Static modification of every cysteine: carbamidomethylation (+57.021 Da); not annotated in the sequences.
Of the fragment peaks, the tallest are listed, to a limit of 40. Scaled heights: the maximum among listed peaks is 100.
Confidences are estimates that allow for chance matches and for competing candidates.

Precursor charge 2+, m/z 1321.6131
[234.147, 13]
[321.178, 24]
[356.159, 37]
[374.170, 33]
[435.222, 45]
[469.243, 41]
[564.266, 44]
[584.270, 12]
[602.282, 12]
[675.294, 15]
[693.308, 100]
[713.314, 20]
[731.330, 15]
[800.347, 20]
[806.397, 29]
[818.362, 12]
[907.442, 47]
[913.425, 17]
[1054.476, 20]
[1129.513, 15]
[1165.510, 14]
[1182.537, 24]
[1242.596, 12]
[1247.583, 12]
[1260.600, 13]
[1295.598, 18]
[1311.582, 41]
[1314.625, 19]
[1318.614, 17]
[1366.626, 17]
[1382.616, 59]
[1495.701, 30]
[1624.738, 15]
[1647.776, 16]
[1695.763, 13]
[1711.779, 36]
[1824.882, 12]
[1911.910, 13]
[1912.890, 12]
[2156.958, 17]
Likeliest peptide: GSQTIDESLSELAEQM(ox)TIEENSSK, secure, 99%
Modifications: oxidation on M16 | Elemental formula: C106H176N28O48S | Calculated monoisotopic mass: 2641.1913 Da | Precursor error: +7.7 ppm | Protein: Cyclin-dependent kinase 17 (CDK17, Q00537)
Assigned peaks:
- 234.147: y2
- 321.178: y3
- 435.222: y4
- 564.266: y5
- 693.308: y6
- 806.397: y7
- 907.442: y8
- 1054.476: y9
- 1182.537: y10
- 1311.582: y11
- 1382.616: y12
- 1495.701: y13
- 1624.738: y14
- 1711.779: y15
- 1824.882: y16
- 1911.910: y17
- 374.170: b4
- 602.282: b6
- 731.330: b7
- 818.362: b8
- 1260.600: b12
- 675.294: y6-H2O
- 1165.510: y10-NH3
- 1247.583: y11-CH4SO
- 1318.614: y12-CH4SO
- 1647.776: y15-CH4SO
- 356.159: b4-H2O
- 469.243: b5-H2O
- 584.270: b6-H2O
- 713.314: b7-H2O
- 800.347: b8-H2O
- 913.425: b9-H2O
- 1129.513: b11-H2O
- 1242.596: b12-H2O
- 1314.625: b13-NH3

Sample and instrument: Organism of origin: Homo sapiens. Digested with trypsin. How were the ions fragmented? By HCD.